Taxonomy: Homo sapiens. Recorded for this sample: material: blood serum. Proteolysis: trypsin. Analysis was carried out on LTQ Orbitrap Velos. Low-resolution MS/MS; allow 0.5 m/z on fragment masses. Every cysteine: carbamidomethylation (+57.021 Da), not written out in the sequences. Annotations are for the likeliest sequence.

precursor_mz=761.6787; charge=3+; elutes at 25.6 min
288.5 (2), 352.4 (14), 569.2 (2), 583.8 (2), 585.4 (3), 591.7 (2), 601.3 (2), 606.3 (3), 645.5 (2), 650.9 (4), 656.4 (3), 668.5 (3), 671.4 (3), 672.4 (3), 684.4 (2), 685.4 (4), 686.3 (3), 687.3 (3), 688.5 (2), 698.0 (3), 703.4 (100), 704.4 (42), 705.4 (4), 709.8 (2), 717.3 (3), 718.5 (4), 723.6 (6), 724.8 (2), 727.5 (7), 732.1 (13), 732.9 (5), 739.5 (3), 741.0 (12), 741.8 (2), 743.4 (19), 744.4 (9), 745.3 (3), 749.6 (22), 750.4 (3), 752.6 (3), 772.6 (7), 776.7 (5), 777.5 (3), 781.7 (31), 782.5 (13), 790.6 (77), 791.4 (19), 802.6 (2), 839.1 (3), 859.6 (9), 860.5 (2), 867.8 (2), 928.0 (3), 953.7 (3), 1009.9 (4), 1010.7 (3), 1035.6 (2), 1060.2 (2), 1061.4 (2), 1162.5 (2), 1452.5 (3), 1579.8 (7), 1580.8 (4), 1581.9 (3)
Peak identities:
* 606.3 = y6
* 703.4 = y7 +P
* 352.4 = y7^2
* 802.6 = y8 +V
* 859.6 = y9 +G
* 671.4 = b5
* 790.6 = b14^2
* 685.4 = y7-H2O
* 704.4 = y7 isotope
* 860.5 = y9 isotope
Suggested sequence: KYTYN(deam)YEAESSSGVPGTADSR
Assignment confidence: very low